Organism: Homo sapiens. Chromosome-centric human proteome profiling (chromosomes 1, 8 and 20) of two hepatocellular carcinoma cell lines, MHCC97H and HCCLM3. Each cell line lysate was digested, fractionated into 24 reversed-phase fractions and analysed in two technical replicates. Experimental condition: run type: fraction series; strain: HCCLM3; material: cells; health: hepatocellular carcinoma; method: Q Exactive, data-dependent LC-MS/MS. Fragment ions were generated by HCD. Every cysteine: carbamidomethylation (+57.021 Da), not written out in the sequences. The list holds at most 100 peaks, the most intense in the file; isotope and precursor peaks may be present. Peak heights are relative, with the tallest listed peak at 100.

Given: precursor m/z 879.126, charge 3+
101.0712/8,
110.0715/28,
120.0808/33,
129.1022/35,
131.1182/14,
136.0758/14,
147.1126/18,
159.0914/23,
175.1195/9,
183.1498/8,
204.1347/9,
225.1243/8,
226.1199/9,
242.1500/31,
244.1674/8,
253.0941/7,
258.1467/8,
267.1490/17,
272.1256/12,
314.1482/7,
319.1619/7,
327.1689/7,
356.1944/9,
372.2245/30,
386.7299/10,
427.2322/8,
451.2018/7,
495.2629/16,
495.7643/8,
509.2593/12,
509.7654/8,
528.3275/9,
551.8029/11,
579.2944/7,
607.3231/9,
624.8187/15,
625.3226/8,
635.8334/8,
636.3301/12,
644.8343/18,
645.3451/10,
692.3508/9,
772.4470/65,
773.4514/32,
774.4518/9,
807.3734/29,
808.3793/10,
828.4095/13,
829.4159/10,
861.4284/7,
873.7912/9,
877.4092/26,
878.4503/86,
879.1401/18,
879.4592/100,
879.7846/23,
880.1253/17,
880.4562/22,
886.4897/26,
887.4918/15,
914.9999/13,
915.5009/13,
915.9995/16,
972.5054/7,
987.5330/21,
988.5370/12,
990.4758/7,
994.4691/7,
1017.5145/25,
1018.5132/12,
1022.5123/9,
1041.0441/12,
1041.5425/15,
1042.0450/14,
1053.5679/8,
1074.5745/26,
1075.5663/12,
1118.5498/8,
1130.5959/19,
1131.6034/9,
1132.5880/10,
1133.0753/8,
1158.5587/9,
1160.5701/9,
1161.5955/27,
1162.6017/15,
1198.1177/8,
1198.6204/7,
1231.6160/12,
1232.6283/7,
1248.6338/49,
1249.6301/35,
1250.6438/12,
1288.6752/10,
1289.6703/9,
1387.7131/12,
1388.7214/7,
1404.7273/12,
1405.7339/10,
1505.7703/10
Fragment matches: 147.1126 y1, 372.2245 y3, 528.3275 y4, 772.4470 y6, 386.7299 y6++, 886.4897 y7, 987.5330 y8, 1074.5745 y9, 1161.5955 y10, 1248.6338 y11, 624.8187 y11++, 1404.7273 y13, 1505.7703 y14, 914.9999 y17++, 972.5054 y18++, 1041.0441 y19++, 242.1500 b2, 356.1944 b3, 427.2322 b4, 692.3508 b6, 807.3734 b7, 1017.5145 b9, 509.2593 b9++, 1130.5959 b10, 1288.6752 b12, 644.8343 b12++, 1387.7131 b13, 1132.5880 b21++, 129.1022 y1-H2O, 258.1467 y2-NH3, 1231.6160 y11-NH3, 225.1243 b2-NH3, 607.3231 b11-H2O++, 635.8334 b12-H2O++, 636.3301 b12-NH3++, 226.1199 int(PQ), 253.0941 int(HD), 314.1482 int(QNA), 451.2018 int(NAQH), 101.0712 imm(Q), 110.0715 imm(H), 120.0808 imm(F), 509.7654 b9++ M+1, 625.3226 y11++ M+1, 773.4514 y6 M+1, 774.4518 y6 M+2, 808.3793 b7 M+1, 887.4918 y7 M+1, 915.5009 y17++ M+1, 915.9995 y17++ M+2, 988.5370 y8 M+1, 1018.5132 b9 M+1, 1041.5425 y19++ M+1, 1042.0450 y19++ M+2, 1131.6034 b10 M+1, 1162.6017 y10 M+1, 1232.6283 y11-NH3 M+1, 1249.6301 y11 M+1, 1250.6438 y11 M+2, 1289.6703 b12 M+1, 1388.7214 b13 M+1, 1405.7339 y13 M+1
First choice: LQNAQHDPLLTGVSSSTNPFRPQK 0.99
PTMs: none